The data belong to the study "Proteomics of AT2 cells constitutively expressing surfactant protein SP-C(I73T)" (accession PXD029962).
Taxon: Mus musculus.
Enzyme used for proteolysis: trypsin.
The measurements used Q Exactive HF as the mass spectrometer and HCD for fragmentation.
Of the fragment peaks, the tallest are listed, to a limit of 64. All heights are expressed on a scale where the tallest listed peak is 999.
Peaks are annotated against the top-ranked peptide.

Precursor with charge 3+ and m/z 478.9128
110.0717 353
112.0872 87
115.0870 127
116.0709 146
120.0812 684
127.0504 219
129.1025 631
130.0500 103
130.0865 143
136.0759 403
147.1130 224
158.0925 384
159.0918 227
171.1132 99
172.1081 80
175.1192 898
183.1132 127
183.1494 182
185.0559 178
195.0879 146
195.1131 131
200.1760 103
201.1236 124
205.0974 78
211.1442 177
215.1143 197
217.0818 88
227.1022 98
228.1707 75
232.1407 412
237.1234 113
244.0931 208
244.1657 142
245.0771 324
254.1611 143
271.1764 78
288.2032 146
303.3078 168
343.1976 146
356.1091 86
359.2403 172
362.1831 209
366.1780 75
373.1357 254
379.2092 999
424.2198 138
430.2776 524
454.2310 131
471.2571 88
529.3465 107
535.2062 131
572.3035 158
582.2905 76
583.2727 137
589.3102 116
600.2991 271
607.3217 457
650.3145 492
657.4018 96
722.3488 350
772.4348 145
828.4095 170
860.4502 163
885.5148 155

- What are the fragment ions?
  y1+ +R: 175.1192
y2+ +G: 232.1407
y3+ +F: 379.2092
y5+ +EV: 607.3217
y6+ +D: 722.3488
b2+ +KV: 228.1707
b3+ +D: 343.1976
b4+ +Q: 471.2571
b5+ +E: 600.2991
b7+ +LD: 828.4095
y1-NH3+: 158.0925
y2-NH3+: 215.1143
y3-NH3+: 362.1831
y5-H2O+: 589.3102
b2-NH3+: 211.1442
b4-NH3+: 454.2310
b5-H2O+: 582.2905
b5-NH3+: 583.2727
a2+: 200.1760
a5+: 572.3035
internal FG: 205.0974
internal DE-CO: 217.0818
internal DQ: 244.0931
internal DE: 245.0771
internal DQE: 373.1357
R-NH3 immonium: 112.0872
F immonium: 120.0812

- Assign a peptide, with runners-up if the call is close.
  KVDQELDEVFGR
Certainty: 99%
Not ruled out: none
Looks chimeric with: GNWGHLDQVAALR/3 at m/z 479.58, with y2+ 288.2032, y3+ 359.2403, y4+ 430.2776, y5+ 529.3465, y6+ 657.4018, y7+ 772.4348, y8+ 885.5148